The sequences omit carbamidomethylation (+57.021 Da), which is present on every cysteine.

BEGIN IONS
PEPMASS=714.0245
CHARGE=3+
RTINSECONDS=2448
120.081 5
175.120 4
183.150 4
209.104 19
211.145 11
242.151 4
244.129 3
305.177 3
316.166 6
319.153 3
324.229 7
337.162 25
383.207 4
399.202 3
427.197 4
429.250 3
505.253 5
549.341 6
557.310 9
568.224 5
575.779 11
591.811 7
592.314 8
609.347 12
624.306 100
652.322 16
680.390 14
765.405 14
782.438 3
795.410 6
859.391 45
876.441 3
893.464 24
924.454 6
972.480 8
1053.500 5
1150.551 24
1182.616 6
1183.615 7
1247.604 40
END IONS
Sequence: AHQPAFLQPPEEDAPHSLR
Chance of being right: 0.99
Modified residues: none
Monoisotopic mass: 2139.0498 Da
Mass error: +0.9 ppm
Matched intensity: 75%
Source protein: Interleukin-1 receptor-associated kinase-like 2 (IRAK2, O43187)
Position in protein: 148-166
Species: Homo sapiens
Order taken from the database: A1-H2, P4-A5, P15-L18
Peak assignments: y1 (175.12), y5 (609.35), y5^2 (305.18), y6 (680.39), y7 (795.41), y8 (924.45), y9 (1053.50), y10 (1150.55), y10^2 (575.78), y11 (1247.60), y11^2 (624.31), b2 (209.10), b3 (337.16), b5 (505.25), b6 (652.32), b7 (765.41), b7^2 (383.21), b8 (893.46), b3-18 (319.15), b8-17 (876.44), LQ internal (242.15), PAF internal (316.17), PAFL internal (429.25), PAFLQ internal (557.31), PPEED internal (568.22), F immonium (120.08)
Looks chimeric with: AATPLLPTENGEGR, charge 2, m/z 713.37; its peaks: b3 (244.13), y8 (859.39), y9 (972.48), y11 (1182.62)

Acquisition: The sample originates from Homo sapiens. Protein digestion was performed with trypsin. Fragmentation: HCD.